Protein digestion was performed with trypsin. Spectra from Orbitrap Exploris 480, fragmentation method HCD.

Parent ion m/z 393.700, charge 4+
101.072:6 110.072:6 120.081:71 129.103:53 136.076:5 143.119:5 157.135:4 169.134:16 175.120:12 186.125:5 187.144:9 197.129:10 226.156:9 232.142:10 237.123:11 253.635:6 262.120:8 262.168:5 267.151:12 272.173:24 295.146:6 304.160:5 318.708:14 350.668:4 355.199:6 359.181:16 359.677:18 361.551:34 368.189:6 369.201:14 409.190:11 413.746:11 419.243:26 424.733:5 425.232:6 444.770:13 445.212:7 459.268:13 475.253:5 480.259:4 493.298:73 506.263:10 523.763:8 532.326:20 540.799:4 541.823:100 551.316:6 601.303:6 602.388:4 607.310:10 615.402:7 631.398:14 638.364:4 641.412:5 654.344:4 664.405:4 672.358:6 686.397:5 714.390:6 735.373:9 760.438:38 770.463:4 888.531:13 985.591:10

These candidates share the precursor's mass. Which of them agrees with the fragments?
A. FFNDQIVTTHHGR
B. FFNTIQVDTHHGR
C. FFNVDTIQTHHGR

It's C: FFNVDTIQTHHGR.

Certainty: very strong, 99%
Fragment assignments: y1 175.120; y2 232.142; y3 369.201; y4 506.263; y4^2+ 253.635; y5 607.310; y5^2+ 304.160; y6 735.373; y6^2+ 368.189; y7^2+ 424.733; y8^2+ 475.253; b2 295.146; b3 409.190; y6-18^2+ 359.181; y6-17^2+ 359.677; y9-18^2+ 523.763; a2 267.151; internal IQTH 480.259; Imm-Q 101.072; Imm-H 110.072; Imm-F 120.081; y7^2+ 13C 425.232